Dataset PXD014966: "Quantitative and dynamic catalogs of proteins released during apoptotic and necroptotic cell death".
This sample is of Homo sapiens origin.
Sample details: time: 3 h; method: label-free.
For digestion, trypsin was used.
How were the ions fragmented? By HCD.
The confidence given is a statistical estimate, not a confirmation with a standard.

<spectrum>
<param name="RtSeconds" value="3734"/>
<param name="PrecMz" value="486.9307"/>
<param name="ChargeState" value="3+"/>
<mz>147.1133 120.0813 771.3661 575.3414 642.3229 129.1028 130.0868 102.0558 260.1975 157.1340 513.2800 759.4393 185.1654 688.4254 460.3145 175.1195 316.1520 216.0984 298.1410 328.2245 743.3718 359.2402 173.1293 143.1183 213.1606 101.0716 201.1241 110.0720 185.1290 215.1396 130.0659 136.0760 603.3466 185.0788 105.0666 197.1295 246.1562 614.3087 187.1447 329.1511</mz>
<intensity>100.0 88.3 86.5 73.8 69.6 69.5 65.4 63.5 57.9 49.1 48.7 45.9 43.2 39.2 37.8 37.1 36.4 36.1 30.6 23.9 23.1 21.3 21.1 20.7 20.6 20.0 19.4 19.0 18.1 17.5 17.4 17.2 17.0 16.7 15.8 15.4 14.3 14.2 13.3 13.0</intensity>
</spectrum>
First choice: AIRGDEELDSLIK
Conf.: 99%
Elemental formula: C62H107N17O23 | Mass error: -1.6 ppm | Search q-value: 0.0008 | Precursor neutral mass: 1457.770 Da | Termini: one end was not made by the enzyme | Residues the ladder does not order: A1-I2, R3-D5
Identified fragments: y1 +K at 147.11, y2 +I at 260.20, y3^2 +L at 187.14, y4 +S at 460.31, y5 +D at 575.34, y6 +L at 688.43, b2 +AI at 185.13, b5 +RGD at 513.28, b6 +E at 642.32, b7 +E at 771.37, y1-H2O at 129.10, y1-NH3 at 130.09, a2 at 157.13, a7 at 743.37, SL-CO internal at 173.13, SL internal at 201.12, LDS-H2O internal at 298.14, LDS internal at 316.15, imm E at 102.06